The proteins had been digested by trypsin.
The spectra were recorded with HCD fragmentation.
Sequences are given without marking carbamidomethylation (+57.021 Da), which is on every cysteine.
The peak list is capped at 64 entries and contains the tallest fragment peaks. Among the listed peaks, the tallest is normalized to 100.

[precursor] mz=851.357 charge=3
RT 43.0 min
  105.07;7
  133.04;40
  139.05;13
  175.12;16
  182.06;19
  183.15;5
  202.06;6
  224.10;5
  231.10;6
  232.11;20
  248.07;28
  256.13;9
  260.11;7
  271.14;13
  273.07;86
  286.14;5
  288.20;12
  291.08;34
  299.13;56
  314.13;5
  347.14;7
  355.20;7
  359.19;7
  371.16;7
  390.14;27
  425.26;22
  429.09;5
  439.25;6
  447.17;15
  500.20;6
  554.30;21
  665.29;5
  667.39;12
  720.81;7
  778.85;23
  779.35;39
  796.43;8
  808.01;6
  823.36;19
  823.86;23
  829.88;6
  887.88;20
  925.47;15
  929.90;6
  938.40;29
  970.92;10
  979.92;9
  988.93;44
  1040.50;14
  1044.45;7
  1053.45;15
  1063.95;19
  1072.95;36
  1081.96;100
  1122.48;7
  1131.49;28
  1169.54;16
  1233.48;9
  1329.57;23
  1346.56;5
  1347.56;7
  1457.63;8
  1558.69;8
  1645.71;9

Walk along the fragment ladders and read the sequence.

With a charge of 3+, the precursor at m/z 851.357 amounts to 2551.049 Da as a neutral molecule.

The y ions, taken from the C-terminus, build up from water plus a proton (19.018):
y1 175.12: +156.10 = R
y2 288.20: +113.08 = L/I
y3 425.26: +137.06 = H
y4 554.30: +129.04 = E
y5 667.39: +113.09 = L/I
y6 796.43: +129.04 = E
y7 925.47: +129.04 = E
y8 1040.50: +115.03 = D
y9 1169.54: +129.04 = E
y10 1329.57: +160.03 = C(+57.02)
y11 1457.63: +128.06 = Q
y12 1558.69: +101.06 = T
y13 1645.71: +87.02 = S
Remainder from the last y ion to MH+: 906.35 = a gap that this step does not resolve

From the N-terminus, the b series, with one proton (1.007) as its origin:
b 291.08: +290.07 = a gap that this step does not resolve
b 390.14: +99.06 = V
b 447.17: +57.03 = G

Given the precursor mass, the b ion at 447.17 and the y ion at 1645.71 break bonds that are 460.18 apart: a gap that this step does not resolve

Sequence with mass gaps: [290.07 Da]VG[460.18 Da]STQCEDEELEHLR. L is written for L/I.

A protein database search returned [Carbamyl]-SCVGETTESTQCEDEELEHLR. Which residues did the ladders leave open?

290.07 Da is [Carbamyl]-SC[Carbamidomethyl], whose residues add up to 290.068.
460.18 Da is ETTE, whose residues add up to 460.181.
The whole peptide comes to 2551.044 Da, against 2551.049 measured.

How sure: 99%
Identified fragments:
133.04  imm(C(cam))
175.12  y_1
231.10  int. ET
232.11  int. CV-CO
260.11  int. CV
273.07  b_2-H2O
286.14  int. VGE
288.20  y_2
291.08  b_2
390.14  b_3
425.26  y_3
447.17  b_4
554.30  y_4
665.29  y_10++
667.39  y_5
720.81  y_11-NH3++
796.43  y_6
808.01  y_20+++
823.36  y_13++
823.86  y_13++ iso1
887.88  y_14++
925.47  y_7
938.40  y_15++
979.92  y_16-H2O++
988.93  y_16++
1040.50  y_8
1044.45  y_17-H2O++
1053.45  y_17++
1072.95  y_18-H2O++
1081.96  y_18++
1122.48  y_19-H2O++
1131.49  y_19++
1169.54  y_9
1329.57  y_10
1457.63  y_11
1558.69  y_12
1645.71  y_13